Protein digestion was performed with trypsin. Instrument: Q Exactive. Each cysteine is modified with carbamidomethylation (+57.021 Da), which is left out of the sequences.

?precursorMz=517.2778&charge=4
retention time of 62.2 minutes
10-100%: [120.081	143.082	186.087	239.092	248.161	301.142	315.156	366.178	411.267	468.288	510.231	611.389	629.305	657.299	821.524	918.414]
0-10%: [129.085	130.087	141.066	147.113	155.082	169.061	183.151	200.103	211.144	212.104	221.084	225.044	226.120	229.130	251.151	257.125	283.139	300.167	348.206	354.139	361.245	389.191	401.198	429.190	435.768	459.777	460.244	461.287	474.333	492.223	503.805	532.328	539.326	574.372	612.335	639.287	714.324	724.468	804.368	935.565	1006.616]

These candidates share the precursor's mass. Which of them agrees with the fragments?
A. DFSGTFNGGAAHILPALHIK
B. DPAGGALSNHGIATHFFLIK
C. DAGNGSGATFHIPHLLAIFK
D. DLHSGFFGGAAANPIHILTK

D. Count the b and y ions that match: 1 for A, 1 for B, 1 for C and 17 for D.

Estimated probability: 99%
Peak assignments: 147.11 -> y1, 248.16 -> y2, 361.25 -> y3, 474.33 -> y4, 611.39 -> y5, 724.47 -> y6, 821.52 -> y7, 411.27 -> y7++, 935.57 -> y8, 468.29 -> y8++, 503.81 -> y9++, 539.33 -> y10++, 366.18 -> b3, 510.23 -> b5, 657.30 -> b6, 804.37 -> b7, 918.41 -> b9, 130.09 -> y1-NH3, 459.78 -> y8-NH3++, 492.22 -> b5-H2O, 639.29 -> b6-H2O, 629.31 -> a6, 143.08 -> int(AA), 183.15 -> int(PI-CO), 186.09 -> int(AN), 200.10 -> int(GAA), 211.14 -> int(PI), 212.10 -> int(NP), 251.15 -> int(LH), 257.13 -> int(AAN), 283.14 -> int(ANP), 348.21 -> int(PIH), 429.19 -> int(HSGF), 461.29 -> int(PIHI), 574.37 -> int(PIHIL), 120.08 -> Imm-F